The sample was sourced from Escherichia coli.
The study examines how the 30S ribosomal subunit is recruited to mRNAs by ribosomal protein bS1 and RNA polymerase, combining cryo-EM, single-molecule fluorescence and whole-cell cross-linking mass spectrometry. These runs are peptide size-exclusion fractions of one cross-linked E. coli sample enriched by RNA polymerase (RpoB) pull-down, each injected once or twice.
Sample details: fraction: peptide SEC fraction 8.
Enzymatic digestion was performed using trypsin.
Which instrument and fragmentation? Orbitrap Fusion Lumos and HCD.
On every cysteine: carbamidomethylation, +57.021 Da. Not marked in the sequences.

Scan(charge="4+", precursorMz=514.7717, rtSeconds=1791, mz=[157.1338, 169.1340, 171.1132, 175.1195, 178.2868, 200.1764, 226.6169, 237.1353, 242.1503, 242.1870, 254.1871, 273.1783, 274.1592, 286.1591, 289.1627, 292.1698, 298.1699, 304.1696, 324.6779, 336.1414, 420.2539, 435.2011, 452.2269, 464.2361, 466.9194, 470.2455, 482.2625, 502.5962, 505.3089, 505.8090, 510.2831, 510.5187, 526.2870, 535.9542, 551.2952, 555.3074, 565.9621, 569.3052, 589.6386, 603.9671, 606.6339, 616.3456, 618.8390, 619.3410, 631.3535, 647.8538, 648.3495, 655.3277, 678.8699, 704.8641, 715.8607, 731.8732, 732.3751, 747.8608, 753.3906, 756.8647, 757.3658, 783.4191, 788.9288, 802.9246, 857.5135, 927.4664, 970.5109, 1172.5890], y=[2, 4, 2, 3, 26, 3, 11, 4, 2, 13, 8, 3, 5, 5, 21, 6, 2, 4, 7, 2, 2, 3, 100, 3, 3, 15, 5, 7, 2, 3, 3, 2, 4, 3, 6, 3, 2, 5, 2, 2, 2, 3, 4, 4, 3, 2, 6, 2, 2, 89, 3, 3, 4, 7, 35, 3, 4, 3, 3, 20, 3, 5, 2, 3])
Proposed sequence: VHMAHITHPLVGDPVYGGR [0.99]
Modifications: none; Elemental formula: C92H142N28O24S; Precursor error: +5.1 ppm; Bonds covered: 9 of 18; Protein match: Ribosomal large subunit pseudouridine synthase D (rluD, Q8X9F0); Location: 238-256; Order not shown by the fragments: V1-H2, M3-H8, P9-L10, G12-D13
Peak annotations: 175.1195 (y1+), 226.6169 (y4++), 237.1353 (b2+), 289.1627 (y3+), 324.6779 (y6++), 435.2011 (y4-NH3+), 452.2269 (y4+), 464.2361 (b8++), 470.2455 (b13+++), 482.2625 (internal-PLVGD), 502.5962 (b14+++), 510.5187 (precursor-NH3++++), 551.2952 (y5+), 569.3052 (b10++), 618.8390 (b11++), 619.3410 (b11++ isotope), 648.3495 (y6+), 704.8641 (b13++), 753.3906 (b14++), 802.9246 (b15++), 927.4664 (b8+)